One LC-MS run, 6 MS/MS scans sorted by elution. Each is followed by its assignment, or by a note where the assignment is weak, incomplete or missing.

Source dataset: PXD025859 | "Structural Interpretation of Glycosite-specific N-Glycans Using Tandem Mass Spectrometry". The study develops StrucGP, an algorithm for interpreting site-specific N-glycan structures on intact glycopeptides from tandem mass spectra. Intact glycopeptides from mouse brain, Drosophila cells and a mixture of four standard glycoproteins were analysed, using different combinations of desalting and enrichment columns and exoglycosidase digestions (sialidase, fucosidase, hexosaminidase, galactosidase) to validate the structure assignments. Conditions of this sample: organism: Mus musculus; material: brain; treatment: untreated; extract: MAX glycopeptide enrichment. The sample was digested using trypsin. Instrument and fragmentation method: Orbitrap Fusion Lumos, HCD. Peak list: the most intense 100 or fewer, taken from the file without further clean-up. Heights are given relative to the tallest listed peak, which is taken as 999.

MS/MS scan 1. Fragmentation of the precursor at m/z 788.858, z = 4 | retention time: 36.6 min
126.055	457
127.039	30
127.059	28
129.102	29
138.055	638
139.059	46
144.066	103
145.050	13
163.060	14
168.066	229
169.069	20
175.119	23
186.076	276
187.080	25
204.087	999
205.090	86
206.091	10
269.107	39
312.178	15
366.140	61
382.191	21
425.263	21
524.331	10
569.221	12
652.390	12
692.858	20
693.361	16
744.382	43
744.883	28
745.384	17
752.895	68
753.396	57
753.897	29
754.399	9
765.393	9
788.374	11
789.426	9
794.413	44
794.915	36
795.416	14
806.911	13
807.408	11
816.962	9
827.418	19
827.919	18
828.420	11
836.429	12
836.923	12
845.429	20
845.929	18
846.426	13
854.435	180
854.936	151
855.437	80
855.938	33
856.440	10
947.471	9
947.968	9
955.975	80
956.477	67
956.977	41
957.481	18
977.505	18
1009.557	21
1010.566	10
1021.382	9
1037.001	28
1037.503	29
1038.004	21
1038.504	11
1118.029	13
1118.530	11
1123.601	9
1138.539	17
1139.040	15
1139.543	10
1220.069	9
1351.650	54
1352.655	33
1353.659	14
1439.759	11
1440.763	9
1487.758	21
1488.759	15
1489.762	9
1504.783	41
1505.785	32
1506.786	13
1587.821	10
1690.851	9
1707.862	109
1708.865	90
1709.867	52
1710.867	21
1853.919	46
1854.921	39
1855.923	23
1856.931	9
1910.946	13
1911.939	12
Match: MHIN(+1647.61)GSNVQVLHR, probability 90%
Ion assignments: HexNAc fragment at 138.055, HexNAc fragment iso1 at 139.059, HexNAc fragment at 144.066, HexNAc-2H2O at 168.066, HexNAc-2H2O iso1 at 169.069, y1 at 175.119, HexNAc-H2O at 186.076, HexNAc-H2O iso1 at 187.080, HexNAc at 204.087, HexNAc iso1 at 205.090, HexNAc iso2 at 206.091, b2 at 269.107, y2 at 312.178, HexHexNAc at 366.140, b3 at 382.191, y3 at 425.263, y5 at 652.390, Y0(2+) at 752.895, Y0(2+) iso1 at 753.396, Y0(2+) iso2 at 753.897, Y0(2+) iso3 at 754.399, Y1(2+) at 854.435, Y1(2+) iso1 at 854.936, Y1(2+) iso2 at 855.437, Y1(2+) iso3 at 855.938, Y2(2+) at 955.975, Y2(2+) iso1 at 956.477, Y2(2+) iso2 at 956.977, Y2(2+) iso3 at 957.481, y9 at 1009.557, y9 iso1 at 1010.566, Y3(2+) at 1037.001, Y3(2+) iso1 at 1037.503, Y3(2+) iso2 at 1038.004, Y3(2+) iso3 at 1038.504, Y4(2+) at 1118.029, Y4(2+) iso1 at 1118.530, Y0 at 1504.783, Y0 iso1 at 1505.785, Y0 iso2 at 1506.786, Y1 at 1707.862, Y1 iso1 at 1708.865, Y1 iso2 at 1709.867, Y1 iso3 at 1710.867, Y1+Fuc at 1853.919, Y1+Fuc iso1 at 1854.921, Y1+Fuc iso2 at 1855.923, Y1+Fuc iso3 at 1856.931, Y2 at 1910.946, Y2 iso1 at 1911.939

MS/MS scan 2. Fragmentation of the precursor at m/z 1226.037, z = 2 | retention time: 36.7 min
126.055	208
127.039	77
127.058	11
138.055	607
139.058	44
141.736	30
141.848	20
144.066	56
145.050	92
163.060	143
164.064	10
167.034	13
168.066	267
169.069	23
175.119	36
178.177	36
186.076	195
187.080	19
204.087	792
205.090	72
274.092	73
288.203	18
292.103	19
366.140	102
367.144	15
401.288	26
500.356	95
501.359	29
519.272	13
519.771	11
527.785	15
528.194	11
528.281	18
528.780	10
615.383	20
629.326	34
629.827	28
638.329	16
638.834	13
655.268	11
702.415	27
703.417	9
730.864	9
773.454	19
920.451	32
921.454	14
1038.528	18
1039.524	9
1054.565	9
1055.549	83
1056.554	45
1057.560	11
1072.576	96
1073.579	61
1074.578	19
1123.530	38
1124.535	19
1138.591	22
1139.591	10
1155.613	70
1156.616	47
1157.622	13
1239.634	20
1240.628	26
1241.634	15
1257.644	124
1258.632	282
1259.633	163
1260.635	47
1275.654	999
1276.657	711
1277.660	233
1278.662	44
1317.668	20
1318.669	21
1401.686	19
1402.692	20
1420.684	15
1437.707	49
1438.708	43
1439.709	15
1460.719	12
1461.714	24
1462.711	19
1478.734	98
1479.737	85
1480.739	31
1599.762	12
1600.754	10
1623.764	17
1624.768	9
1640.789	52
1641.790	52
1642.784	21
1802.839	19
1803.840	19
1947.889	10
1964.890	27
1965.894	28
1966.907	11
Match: QGNASDVILR plus an N-glycan near 1378 Da; its composition is open, probability 90%
Ion assignments: HexNAc fragment at 138.055, HexNAc fragment iso1 at 139.058, HexNAc fragment at 144.066, HexNAc-2H2O at 168.066, HexNAc-2H2O iso1 at 169.069, y1 at 175.119, HexNAc-H2O at 186.076, HexNAc-H2O iso1 at 187.080, HexNAc at 204.087, HexNAc iso1 at 205.090, y2 at 288.203, HexHexNAc at 366.140, HexHexNAc iso1 at 367.144, y3 at 401.288, y4 at 500.356, y4 iso1 at 501.359, Hex2HexNAc at 528.194, y5 at 615.383, Y1(2+) at 638.329, Y1(2+) iso1 at 638.834, b7-NH3 at 655.268, y6 at 702.415, y6 iso1 at 703.417, y7 at 773.454, Y0 at 1072.576, Y0 iso1 at 1073.579, Y0 iso2 at 1074.578, Y1 at 1275.654, Y1 iso1 at 1276.657, Y1 iso2 at 1277.660, Y1 iso3 at 1278.662, Y2 at 1478.734, Y2 iso1 at 1479.737, Y2 iso2 at 1480.739, Y3 at 1640.789, Y3 iso1 at 1641.790, Y3 iso2 at 1642.784, Y4 at 1802.839, Y4 iso1 at 1803.840, Y5 at 1964.890, Y5 iso1 at 1965.894, Y5 iso2 at 1966.907

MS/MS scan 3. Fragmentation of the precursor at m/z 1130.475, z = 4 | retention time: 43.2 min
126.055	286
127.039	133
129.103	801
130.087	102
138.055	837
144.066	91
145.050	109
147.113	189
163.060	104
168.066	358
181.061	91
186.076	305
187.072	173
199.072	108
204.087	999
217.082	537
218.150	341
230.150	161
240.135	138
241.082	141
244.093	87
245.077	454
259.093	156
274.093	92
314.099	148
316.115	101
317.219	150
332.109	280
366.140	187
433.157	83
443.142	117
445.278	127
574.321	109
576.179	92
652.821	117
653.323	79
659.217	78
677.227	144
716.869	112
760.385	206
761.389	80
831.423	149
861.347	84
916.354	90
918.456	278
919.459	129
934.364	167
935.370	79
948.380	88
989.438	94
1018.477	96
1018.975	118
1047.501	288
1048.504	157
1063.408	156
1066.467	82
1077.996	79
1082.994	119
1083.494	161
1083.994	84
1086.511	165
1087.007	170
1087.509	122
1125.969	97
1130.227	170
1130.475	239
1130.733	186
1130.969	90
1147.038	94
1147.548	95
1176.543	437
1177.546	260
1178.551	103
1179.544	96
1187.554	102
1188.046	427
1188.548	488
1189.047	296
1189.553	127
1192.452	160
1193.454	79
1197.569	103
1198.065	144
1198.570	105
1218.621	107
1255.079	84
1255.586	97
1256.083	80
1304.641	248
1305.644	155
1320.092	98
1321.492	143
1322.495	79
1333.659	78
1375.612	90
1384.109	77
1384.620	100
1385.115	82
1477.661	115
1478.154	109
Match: not identified

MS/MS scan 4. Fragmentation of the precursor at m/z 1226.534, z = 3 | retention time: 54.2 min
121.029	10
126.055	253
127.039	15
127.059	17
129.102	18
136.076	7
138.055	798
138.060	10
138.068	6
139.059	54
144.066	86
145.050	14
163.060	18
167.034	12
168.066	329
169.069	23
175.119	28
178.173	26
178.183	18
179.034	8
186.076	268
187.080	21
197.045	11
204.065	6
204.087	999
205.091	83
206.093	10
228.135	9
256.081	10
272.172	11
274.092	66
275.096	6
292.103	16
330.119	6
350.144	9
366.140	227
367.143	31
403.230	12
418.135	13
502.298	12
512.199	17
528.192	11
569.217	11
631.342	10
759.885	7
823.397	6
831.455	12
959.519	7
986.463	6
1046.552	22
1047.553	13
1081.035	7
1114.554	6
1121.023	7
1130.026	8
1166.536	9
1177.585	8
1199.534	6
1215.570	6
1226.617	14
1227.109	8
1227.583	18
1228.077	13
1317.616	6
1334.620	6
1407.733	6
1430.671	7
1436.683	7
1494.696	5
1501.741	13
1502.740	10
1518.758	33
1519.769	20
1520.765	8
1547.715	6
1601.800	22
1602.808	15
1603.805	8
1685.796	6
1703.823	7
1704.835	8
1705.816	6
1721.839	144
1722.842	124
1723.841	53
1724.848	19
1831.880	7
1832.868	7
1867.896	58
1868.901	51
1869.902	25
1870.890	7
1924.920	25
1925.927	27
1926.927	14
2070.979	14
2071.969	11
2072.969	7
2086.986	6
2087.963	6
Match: VQNMSQSIEVLDR carrying about 2159 Da of N-glycan of unsettled composition, probability 90%
Ion assignments: HexNAc fragment at 138.055, HexNAc fragment iso1 at 139.059, HexNAc fragment at 144.066, HexNAc-2H2O at 168.066, HexNAc-2H2O iso1 at 169.069, y1 at 175.119, HexNAc-H2O at 186.076, HexNAc-H2O iso1 at 187.080, HexNAc at 204.087, HexNAc iso1 at 205.091, HexNAc iso2 at 206.093, HexHexNAc at 366.140, HexHexNAc iso1 at 367.143, y3 at 403.230, y4 at 502.298, HexHexNAcFuc at 512.199, Hex2HexNAc at 528.192, y5 at 631.342, y7 at 831.455, y9 at 1046.552, y9 iso1 at 1047.553, Y0 at 1518.758, Y0 iso1 at 1519.769, Y0 iso2 at 1520.765, Y1 at 1721.839, Y1 iso1 at 1722.842, Y1 iso2 at 1723.841, Y1 iso3 at 1724.848, Y1+Fuc at 1867.896, Y1+Fuc iso1 at 1868.901, Y1+Fuc iso2 at 1869.902, Y1+Fuc iso3 at 1870.890, Y2 at 1924.920, Y2 iso1 at 1925.927, Y2 iso2 at 1926.927, Y2+Fuc at 2070.979, Y2+Fuc iso1 at 2071.969, Y2+Fuc iso2 at 2072.969

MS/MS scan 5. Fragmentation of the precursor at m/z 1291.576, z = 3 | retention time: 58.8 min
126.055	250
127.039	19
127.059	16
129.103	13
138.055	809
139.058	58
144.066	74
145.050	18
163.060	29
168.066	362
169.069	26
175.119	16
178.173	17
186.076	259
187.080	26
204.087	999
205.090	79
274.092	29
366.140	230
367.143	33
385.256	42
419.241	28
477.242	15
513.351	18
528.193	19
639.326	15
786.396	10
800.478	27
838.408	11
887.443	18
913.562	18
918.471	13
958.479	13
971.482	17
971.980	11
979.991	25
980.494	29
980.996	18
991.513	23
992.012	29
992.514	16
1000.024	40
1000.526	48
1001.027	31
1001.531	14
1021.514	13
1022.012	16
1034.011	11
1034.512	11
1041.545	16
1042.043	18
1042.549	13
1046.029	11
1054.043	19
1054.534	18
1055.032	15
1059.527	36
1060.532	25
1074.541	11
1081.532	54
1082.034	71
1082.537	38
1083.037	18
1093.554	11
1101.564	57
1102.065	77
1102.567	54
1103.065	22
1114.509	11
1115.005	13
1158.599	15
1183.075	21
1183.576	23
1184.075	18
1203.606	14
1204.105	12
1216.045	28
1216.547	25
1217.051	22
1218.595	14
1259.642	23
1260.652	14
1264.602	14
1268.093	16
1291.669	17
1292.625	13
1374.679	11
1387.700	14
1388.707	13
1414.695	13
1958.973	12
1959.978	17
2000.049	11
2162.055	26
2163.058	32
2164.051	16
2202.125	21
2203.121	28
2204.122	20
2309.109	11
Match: VGVNKNQTVTATFGYPFR plus an N-glycan near 1874 Da; its composition is open, probability 90%
Ion assignments: a2 at 129.103, HexNAc fragment at 138.055, HexNAc fragment iso1 at 139.058, HexNAc fragment at 144.066, HexNAc-2H2O at 168.066, HexNAc-2H2O iso1 at 169.069, y1 at 175.119, HexNAc-H2O at 186.076, HexNAc-H2O iso1 at 187.080, HexNAc at 204.087, HexNAc iso1 at 205.090, HexHexNAc at 366.140, HexHexNAc iso1 at 367.143, y3 at 419.241, Hex2HexNAc at 528.193, y5 at 639.326, y6 at 786.396, y7 at 887.443, y8 at 958.479, Y0(2+) at 1000.024, Y0(2+) iso1 at 1000.526, Y0(2+) iso2 at 1001.027, Y0(2+) iso3 at 1001.531, y9 at 1059.527, y9 iso1 at 1060.532, Y1(2+) at 1101.564, Y1(2+) iso1 at 1102.065, Y1(2+) iso2 at 1102.567, Y1(2+) iso3 at 1103.065, y10 at 1158.599, y11 at 1259.642, y11 iso1 at 1260.652, y12 at 1387.700, y12 iso1 at 1388.707, Y1 at 2202.125, Y1 iso1 at 2203.121, Y1 iso2 at 2204.122

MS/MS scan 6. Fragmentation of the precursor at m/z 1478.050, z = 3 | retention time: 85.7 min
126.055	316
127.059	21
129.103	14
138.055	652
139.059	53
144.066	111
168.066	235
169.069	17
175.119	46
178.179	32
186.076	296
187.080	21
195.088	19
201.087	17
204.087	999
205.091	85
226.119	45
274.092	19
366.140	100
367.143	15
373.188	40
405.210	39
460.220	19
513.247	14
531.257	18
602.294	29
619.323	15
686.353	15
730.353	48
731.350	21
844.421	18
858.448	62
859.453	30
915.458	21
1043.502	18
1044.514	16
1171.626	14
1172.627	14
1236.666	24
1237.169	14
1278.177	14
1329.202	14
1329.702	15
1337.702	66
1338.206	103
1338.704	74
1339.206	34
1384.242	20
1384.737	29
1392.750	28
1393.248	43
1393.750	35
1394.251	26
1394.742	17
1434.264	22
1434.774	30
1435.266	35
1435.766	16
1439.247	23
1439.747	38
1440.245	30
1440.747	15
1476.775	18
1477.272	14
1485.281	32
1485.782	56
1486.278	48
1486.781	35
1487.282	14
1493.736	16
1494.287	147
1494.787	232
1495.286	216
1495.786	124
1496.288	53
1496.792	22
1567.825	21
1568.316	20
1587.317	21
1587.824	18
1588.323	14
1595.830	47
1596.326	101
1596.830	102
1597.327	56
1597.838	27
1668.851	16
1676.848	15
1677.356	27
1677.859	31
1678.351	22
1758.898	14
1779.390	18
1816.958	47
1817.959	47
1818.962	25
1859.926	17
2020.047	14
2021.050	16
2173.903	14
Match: EAIPQFSAAQKPLLSLEETLNVTER plus an N-glycan near 1648 Da; its composition is open, probability 90%
Ion assignments: HexNAc fragment at 138.055, HexNAc fragment iso1 at 139.059, HexNAc fragment at 144.066, HexNAc-2H2O at 168.066, HexNAc-2H2O iso1 at 169.069, y1 at 175.119, HexNAc-H2O at 186.076, HexNAc-H2O iso1 at 187.080, b2 at 201.087, HexNAc at 204.087, HexNAc iso1 at 205.091, internal-PQ at 226.119, HexHexNAc at 366.140, HexHexNAc iso1 at 367.143, internal-PQF at 373.188, y3 at 405.210, internal-PQFS at 460.220, internal-PQFSA at 531.257, internal-PQFSAA at 602.294, b6 at 686.353, b8 at 844.421, b9 at 915.458, Y0(2+) at 1392.750, Y0(2+) iso1 at 1393.248, Y0(2+) iso2 at 1393.750, Y0(2+) iso3 at 1394.251, Y1(2+) at 1494.287, Y1(2+) iso1 at 1494.787, Y1(2+) iso2 at 1495.286, Y1(2+) iso3 at 1495.786, Y2(2+) at 1595.830, Y2(2+) iso1 at 1596.326, Y2(2+) iso2 at 1596.830, Y2(2+) iso3 at 1597.327, Y3(2+) at 1676.848, Y3(2+) iso1 at 1677.356, Y3(2+) iso2 at 1677.859, Y3(2+) iso3 at 1678.351